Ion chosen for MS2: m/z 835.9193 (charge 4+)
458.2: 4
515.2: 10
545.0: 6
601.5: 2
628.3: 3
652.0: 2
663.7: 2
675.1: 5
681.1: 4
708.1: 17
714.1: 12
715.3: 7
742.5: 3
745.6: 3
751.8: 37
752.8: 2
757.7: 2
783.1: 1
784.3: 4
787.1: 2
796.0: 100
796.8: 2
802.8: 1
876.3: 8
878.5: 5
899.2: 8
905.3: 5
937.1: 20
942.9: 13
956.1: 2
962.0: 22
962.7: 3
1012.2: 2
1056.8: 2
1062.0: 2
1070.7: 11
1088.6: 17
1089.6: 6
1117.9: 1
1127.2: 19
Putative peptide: KASNPAGSGPNHHAPQLSSDSVLPLYSLGPGER
Conf.: 0.90
Modifications: none
Chemical formula: C144H226N44O48
Calculated mass: 3339.6596 Da
Explained intensity: 47%
From protein: Adenylate cyclase type 8 (Adcy8, P97490)
Position in protein: 65-97
Organism: Mus musculus
Peak labels:
m/z 458.2: y4+
m/z 515.2: y5+
m/z 545.0: y10++
m/z 601.5: y11++
m/z 628.3: y6+
m/z 663.7: b14++
m/z 714.1: b22+++
m/z 751.8: b23+++ or y14++
m/z 878.5: y8+
m/z 937.1: b28-H2O+++ or b28-NH3+++
m/z 962.0: b29+++
m/z 1070.7: b22++
m/z 1088.6: y10+
m/z 1089.6: y10+ isotope
m/z 1127.2: b23++

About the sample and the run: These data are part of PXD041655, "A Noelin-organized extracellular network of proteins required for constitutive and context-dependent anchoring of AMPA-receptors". The study's record names Mus musculus and Rattus norvegicus. The digest was prepared with trypsin. The spectra were recorded with CID fragmentation. Fragments were measured at unit resolution, so match them within 0.5 m/z.